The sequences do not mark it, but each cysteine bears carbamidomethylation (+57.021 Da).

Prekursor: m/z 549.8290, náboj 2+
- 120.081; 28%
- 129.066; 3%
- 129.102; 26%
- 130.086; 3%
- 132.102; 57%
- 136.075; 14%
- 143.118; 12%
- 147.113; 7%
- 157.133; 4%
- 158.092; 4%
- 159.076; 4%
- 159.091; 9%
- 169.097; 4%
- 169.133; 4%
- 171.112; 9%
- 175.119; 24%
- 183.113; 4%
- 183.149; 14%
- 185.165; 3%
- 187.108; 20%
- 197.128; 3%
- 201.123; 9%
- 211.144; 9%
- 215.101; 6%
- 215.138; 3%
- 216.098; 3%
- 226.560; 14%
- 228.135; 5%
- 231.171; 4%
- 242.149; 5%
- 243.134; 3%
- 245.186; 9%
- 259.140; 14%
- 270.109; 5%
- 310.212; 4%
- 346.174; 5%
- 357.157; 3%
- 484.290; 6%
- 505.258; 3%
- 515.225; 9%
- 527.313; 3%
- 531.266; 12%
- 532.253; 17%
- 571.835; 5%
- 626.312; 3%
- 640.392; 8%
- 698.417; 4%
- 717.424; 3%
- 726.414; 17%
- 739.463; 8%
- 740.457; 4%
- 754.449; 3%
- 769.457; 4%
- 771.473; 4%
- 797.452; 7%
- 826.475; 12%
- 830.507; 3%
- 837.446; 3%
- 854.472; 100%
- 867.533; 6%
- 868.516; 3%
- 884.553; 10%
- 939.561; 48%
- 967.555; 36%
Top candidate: DVLRLEAGLL
Conf.: high, 99%
Chemical formula: C49H87N13O15 | Calculated monoisotopic mass: 1097.6445 Da | Cleavage: one end was not made by the enzyme | Order taken from the database: D1-V2, L5-E6
Identified fragments:
internal AG 129.066
y1 132.102
internal GL-CO 143.118
internal GL 171.112
a2 187.108
b2 215.101
internal LE-CO 215.138
internal AGL 242.149
internal LE 243.134
y2 245.186
b4 484.290
a6 698.417
b6 726.414
y7-NH3 754.449
a7 769.457
y7 771.473
b7 797.452
a8 826.475
b8-NH3 837.446
b8 854.472
y8-NH3 867.533
y8 884.553
a9 939.561
b9 967.555

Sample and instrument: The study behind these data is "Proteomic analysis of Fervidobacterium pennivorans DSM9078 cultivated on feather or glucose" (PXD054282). Biological source: Fervidobacterium pennivorans DSM 9078. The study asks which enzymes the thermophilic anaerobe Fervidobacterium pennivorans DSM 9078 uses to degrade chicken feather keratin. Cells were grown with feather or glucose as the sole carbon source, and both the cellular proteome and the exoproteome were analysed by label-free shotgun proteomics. Recorded for this sample: strain: DSM 9078; genome: CP003260. The enzyme used for digestion was trypsin. Instrument for these spectra: Orbitrap Exploris 480.